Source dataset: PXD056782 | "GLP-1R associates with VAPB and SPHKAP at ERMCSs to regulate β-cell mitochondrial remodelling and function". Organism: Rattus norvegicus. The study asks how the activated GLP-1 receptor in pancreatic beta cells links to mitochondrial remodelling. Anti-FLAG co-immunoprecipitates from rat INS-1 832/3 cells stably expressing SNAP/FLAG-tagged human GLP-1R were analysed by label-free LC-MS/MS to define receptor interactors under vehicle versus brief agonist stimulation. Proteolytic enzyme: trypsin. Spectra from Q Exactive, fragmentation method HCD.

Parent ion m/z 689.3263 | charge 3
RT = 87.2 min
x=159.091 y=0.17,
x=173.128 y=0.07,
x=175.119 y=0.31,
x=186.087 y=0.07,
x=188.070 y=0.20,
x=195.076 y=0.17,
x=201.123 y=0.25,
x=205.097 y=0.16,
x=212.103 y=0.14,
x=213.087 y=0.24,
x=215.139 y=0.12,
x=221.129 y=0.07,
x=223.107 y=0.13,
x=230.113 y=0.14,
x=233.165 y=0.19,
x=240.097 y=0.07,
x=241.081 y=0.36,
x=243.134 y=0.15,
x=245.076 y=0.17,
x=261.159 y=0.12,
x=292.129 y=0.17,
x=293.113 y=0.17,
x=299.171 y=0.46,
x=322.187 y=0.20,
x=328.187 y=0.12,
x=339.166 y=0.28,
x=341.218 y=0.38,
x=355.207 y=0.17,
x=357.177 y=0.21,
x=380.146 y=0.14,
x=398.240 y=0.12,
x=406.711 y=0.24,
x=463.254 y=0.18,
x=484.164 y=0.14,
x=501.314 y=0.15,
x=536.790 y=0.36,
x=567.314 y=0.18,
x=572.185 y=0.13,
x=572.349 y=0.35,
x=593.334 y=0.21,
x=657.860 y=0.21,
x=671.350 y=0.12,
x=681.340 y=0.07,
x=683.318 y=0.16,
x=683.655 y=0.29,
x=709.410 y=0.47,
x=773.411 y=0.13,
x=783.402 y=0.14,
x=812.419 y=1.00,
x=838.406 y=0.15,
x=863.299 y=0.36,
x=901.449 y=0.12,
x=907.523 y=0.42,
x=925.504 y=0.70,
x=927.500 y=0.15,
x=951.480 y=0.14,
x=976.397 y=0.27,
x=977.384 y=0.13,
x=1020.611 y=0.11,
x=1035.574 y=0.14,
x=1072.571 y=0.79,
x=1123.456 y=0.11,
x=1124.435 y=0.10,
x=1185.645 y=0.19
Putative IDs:
#1 QEEDSYEIFICHANVIR, secure
Formula: C90H136N24O30S | Monoisotopic mass: 2064.9575 Da | Error: -0.2 ppm | Backbone bonds with an ion: 9 of 16 | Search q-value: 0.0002 | Protein: Serine/threonine-protein phosphatase PGAM5, mitochondrial (Pgam5, Q562B5) | Protein positions: 218-234 | Precursor neutral mass: 2064.957 Da
Peaks accounted for:
x=159.091 y=0.17 (none),
x=173.128 y=0.07 (none),
x=175.119 y=0.31 (y(1)),
x=186.087 y=0.07 (AN internal),
x=188.070 y=0.20 (none),
x=195.076 y=0.17 (none),
x=201.123 y=0.25 (none),
x=205.097 y=0.16 (none),
x=212.103 y=0.14 (none),
x=213.087 y=0.24 (none),
x=215.139 y=0.12 (EI-CO internal),
x=221.129 y=0.07 (none),
x=223.107 y=0.13 (none),
x=230.113 y=0.14 (a(2)),
x=233.165 y=0.19 (IF-CO internal),
x=240.097 y=0.07 (b(2)-H2O),
x=241.081 y=0.36 (b(2)-NH3),
x=243.134 y=0.15 (EI internal),
x=245.076 y=0.17 (ED internal),
x=261.159 y=0.12 (IF internal),
x=292.129 y=0.17 (none),
x=293.113 y=0.17 (YE internal),
x=299.171 y=0.46 (none),
x=322.187 y=0.20 (none),
x=328.187 y=0.12 (none),
x=339.166 y=0.28 (none),
x=341.218 y=0.38 (none),
x=355.207 y=0.17 (y(6)(2+)),
x=357.177 y=0.21 (none),
x=380.146 y=0.14 (SYE internal),
x=398.240 y=0.12 (ANVI internal),
x=406.711 y=0.24 (y(7)(2+)),
x=463.254 y=0.18 (y(8)(2+)),
x=484.164 y=0.14 (b(4)-H2O),
x=501.314 y=0.15 (y(4)),
x=536.790 y=0.36 (y(9)(2+)),
x=567.314 y=0.18 (none),
x=572.185 y=0.13 (b(5)-NH3),
x=572.349 y=0.35 (y(5)),
x=593.334 y=0.21 (y(10)(2+)),
x=657.860 y=0.21 (y(11)(2+)),
x=671.350 y=0.12 (none),
x=681.340 y=0.07 (none),
x=683.318 y=0.16 (p-H2O(3+)),
x=683.655 y=0.29 (p-NH3(3+)),
x=709.410 y=0.47 (y(6)),
x=773.411 y=0.13 (none),
x=783.402 y=0.14 (none),
x=812.419 y=1.00 (y(7)),
x=838.406 y=0.15 (none),
x=863.299 y=0.36 (b(7)-H2O),
x=901.449 y=0.12 (none),
x=907.523 y=0.42 (none),
x=925.504 y=0.70 (y(8)),
x=927.500 y=0.15 (none),
x=951.480 y=0.14 (none),
x=976.397 y=0.27 (b(8)-H2O),
x=977.384 y=0.13 (b(8)-NH3),
x=1020.611 y=0.11 (none),
x=1035.574 y=0.14 (none),
x=1072.571 y=0.79 (y(9)),
x=1123.456 y=0.11 (b(9)-H2O),
x=1124.435 y=0.10 (b(9)-NH3),
x=1185.645 y=0.19 (y(10))